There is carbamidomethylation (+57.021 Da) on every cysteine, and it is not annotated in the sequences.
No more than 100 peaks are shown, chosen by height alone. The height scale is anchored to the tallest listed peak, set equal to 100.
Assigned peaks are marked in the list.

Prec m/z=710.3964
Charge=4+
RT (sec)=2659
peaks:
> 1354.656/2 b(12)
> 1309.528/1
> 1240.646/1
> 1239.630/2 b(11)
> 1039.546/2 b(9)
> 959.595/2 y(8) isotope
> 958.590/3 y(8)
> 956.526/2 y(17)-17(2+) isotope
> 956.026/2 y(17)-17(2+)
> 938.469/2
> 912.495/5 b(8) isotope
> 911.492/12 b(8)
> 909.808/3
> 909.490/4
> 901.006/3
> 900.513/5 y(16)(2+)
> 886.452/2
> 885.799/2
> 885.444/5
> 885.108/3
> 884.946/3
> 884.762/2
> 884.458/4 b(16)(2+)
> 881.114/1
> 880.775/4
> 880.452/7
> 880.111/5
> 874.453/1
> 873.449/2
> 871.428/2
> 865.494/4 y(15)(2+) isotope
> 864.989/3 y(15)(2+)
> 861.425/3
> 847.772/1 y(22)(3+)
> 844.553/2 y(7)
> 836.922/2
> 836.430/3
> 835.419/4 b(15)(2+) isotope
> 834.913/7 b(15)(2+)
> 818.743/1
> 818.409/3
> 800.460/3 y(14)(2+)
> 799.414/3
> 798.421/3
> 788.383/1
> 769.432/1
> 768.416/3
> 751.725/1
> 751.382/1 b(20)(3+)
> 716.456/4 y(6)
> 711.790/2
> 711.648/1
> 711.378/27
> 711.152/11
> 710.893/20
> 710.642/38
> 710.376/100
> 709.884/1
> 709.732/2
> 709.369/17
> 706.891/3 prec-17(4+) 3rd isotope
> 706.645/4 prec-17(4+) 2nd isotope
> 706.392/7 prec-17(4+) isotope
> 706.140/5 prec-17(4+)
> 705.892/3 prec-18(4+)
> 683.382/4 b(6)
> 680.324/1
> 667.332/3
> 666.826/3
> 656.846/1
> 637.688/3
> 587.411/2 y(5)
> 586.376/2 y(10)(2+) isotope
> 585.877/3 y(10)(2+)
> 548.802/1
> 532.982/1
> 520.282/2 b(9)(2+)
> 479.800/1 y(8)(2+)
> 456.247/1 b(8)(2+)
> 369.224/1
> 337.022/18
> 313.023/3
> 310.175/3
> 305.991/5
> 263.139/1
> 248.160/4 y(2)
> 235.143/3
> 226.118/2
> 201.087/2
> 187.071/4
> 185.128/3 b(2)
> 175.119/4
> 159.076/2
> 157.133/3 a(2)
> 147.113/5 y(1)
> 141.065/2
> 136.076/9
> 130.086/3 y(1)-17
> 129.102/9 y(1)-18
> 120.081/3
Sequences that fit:
1. IALRNDLDQAEDKADVLNKELLLTK (confidence 0.99)
Modifications: none
Calculated monoisotopic mass: 2837.5498 Da
Intensity explained: 27%
Species: Homo sapiens
Measured neutral mass: 2837.556 Da

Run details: The sample was taken from Homo sapiens. Proteolysis: trypsin. Note that fragmentation was by HCD.